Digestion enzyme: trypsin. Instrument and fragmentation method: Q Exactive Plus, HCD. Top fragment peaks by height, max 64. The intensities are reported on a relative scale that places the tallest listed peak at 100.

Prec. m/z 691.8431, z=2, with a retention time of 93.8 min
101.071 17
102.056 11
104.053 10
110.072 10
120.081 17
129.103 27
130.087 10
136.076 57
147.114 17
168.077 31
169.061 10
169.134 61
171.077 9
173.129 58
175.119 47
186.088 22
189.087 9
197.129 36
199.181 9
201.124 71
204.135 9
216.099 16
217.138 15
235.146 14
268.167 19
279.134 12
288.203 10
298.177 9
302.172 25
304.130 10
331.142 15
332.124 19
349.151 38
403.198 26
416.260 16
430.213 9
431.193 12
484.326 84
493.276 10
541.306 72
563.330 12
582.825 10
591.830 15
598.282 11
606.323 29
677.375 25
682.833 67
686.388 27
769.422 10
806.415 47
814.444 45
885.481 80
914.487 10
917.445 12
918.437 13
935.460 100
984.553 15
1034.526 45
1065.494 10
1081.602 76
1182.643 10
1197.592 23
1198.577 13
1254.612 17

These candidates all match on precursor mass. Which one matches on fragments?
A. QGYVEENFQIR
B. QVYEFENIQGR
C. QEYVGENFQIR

A - QGYVEENFQIR.

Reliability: confident
Peaks accounted for: 101.071 is a1, 102.056 is imm E, 120.081 is imm F, 136.076 is imm Y, 168.077 is b2-H2O, 169.061 is b2-NH3, 175.119 is y1, 186.088 is b2, 288.203 is y2, 331.142 is b3-H2O, 332.124 is b3-NH3, 349.151 is b3, 416.260 is y3, 430.213 is b4-H2O, 431.193 is b4-NH3, 563.330 is y4, 677.375 is y5, 682.833 is precursor-H2O++, 806.415 is y6, 917.445 is y7-H2O, 918.437 is y7-NH3, 935.460 is y7, 1034.526 is y8, 1197.592 is y9, 1254.612 is y10